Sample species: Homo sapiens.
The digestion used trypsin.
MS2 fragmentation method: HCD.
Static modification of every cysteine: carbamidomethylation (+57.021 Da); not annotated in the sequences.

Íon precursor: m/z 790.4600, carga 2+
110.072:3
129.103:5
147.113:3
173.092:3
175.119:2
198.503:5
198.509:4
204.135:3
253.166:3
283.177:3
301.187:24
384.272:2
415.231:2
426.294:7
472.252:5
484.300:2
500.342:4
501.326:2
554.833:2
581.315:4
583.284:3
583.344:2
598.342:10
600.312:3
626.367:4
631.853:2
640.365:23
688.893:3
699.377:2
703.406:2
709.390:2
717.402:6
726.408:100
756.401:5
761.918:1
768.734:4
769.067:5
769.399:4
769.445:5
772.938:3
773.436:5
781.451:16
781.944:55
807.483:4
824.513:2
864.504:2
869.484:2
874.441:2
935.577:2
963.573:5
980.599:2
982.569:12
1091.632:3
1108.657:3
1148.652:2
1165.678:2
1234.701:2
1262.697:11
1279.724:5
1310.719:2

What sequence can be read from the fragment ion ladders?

The neutral mass is 1578.905 Da for the 2+ precursor at m/z 790.4600.

y ladder, starting at 19.018 for water plus a proton, read from the C-terminus:
y1 147.113: +128.095 = K
y2 204.135: +57.022 = G
y3 301.187: +97.052 = P
y4 415.231: +114.044 = N
y5 472.252: +57.021 = G
y6 600.312: +128.060 = Q
y7 699.377: +99.065 = V
y8 756.401: +57.024 = G
y9 869.484: +113.083 = L/I
y10 982.569: +113.085 = L/I
y 1310.719: +328.150 = residues left unassigned
Going from the last y ion to the whole peptide (MH+): 269.19 = a gap that may be L/I + R (this step gives no order)

b ladder from the N-terminus, baseline proton = 1.007:
b 426.294: +425.287 = residues left unassigned
b 598.342: +172.048 = a gap that may be D + G (this step gives no order)
b 824.513: +226.171 = possibly L/I + L/I
b 980.599: +156.086 = a gap that may be R, or G + V (this step gives no order)
b 1108.657: +128.058 = Q
b 1165.678: +57.021 = G
b 1279.724: +114.046 = N
Final b -> MH+ less water: 282.18 = residues left unassigned

Given the precursor mass, the b ion at 426.294 and the y ion at 1310.719 break bonds that are 156.09 apart: R

Sequence with mass gaps: [269.19]R[172.048]LLGVQGNPGK. L = Leu or Ile.

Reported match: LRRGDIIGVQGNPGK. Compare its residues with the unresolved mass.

269.19: LR, 269.185 by calculation
172.048: GD, 172.048 by calculation
Its calculated mass is 1578.895 Da, and the precursor gives 1578.905.

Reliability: secure, 99%
Annotated peaks: 147.113 y1, 204.135 y2, 301.187 y3, 415.231 y4, 472.252 y5, 600.312 y6, 699.377 y7, 756.401 y8, 869.484 y9, 982.569 y10, 1310.719 y13, 426.294 b3, 598.342 b5, 824.513 b7, 980.599 b9, 1108.657 b10, 554.833 b10^2, 1165.678 b11, 583.344 b11^2, 1279.724 b12, 640.365 b12^2, 688.893 b13^2, 717.402 b14^2, 129.103 y1-H2O, 283.177 y3-H2O, 583.284 y6-NH3, 253.166 b2-NH3, 581.315 b5-NH3, 807.483 b7-NH3, 864.504 b8-NH3, 963.573 b9-NH3, 1091.632 b10-NH3, 1148.652 b11-NH3, 1262.697 b12-NH3, 631.853 b12-NH3^2, 781.451 parent-H2O^2, 781.944 parent-NH3^2